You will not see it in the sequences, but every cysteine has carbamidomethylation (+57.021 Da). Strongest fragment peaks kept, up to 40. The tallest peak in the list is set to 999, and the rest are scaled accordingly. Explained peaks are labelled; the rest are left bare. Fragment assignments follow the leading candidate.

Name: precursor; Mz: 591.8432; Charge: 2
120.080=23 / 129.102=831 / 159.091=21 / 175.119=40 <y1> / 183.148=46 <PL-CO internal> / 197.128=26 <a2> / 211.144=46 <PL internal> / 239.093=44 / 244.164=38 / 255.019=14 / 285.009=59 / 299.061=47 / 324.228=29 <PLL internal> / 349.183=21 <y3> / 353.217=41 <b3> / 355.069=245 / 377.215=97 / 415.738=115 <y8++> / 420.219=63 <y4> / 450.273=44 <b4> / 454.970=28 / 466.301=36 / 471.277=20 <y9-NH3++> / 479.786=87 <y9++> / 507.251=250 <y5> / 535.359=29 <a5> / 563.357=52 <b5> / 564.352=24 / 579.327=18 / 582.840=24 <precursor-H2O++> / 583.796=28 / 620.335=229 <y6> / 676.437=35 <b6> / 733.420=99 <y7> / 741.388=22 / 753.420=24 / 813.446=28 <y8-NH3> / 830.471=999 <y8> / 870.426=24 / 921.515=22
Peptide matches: {"(pyro)-QIKPLLSASSR": "99%"}
Mods: cyclisation to pyroglutamate on the N-terminus
Formula: C52H91N15O16
Theoretical neutral mass: 1181.6768 Da
Intensity explained: 59%
Bonds covered: 8 of 10
Source protein: E3 ubiquitin-protein ligase HUWE1 (HUWE1, Q7Z6Z7)
Position in protein: 1048-1058
Neutral mass: 1181.672 Da

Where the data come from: The sample was sourced from Homo sapiens. Digestion: trypsin. Fragmentation used: HCD.